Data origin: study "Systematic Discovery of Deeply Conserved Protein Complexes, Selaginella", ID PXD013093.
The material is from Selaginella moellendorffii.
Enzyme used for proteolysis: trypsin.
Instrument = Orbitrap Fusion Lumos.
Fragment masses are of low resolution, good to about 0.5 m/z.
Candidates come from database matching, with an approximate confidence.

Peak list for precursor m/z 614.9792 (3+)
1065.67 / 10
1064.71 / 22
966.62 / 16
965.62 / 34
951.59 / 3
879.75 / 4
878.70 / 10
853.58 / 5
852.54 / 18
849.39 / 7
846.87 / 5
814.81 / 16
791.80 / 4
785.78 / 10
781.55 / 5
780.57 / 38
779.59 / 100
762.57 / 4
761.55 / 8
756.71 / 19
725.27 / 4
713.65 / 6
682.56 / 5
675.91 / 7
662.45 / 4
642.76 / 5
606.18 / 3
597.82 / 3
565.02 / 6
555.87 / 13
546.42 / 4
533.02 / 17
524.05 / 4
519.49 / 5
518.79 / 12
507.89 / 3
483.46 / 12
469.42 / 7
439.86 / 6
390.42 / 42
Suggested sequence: SKGDGDYEIVPGLHIDK (confidence 99%)
Mods: none | Molecular formula: C81H127N21O28 | Theoretical neutral mass: 1841.9159 Da | Precursor mass error: -0.1 ppm | Share of listed intensity explained: 74% | Cleavages seen: 7 of 16 | Order not shown by the fragments: S1-K2, G3-D6, Y7-E8, G12-I15, D16-K17
Peak labels:
m/z 390.42: y7++
m/z 439.86: y8++
m/z 483.46: b9++
m/z 533.02: b10++
m/z 642.76: y11++
m/z 682.56: y6
m/z 761.55: y7-H2O
m/z 779.59: y7
m/z 780.57: y7 isotope
m/z 791.80: b15++
m/z 814.81: y15++
m/z 852.54: b8
m/z 853.58: b8 isotope
m/z 878.70: y8
m/z 879.75: y8 isotope
m/z 965.62: b9
m/z 966.62: b9 isotope
m/z 1064.71: b10
m/z 1065.67: b10 isotope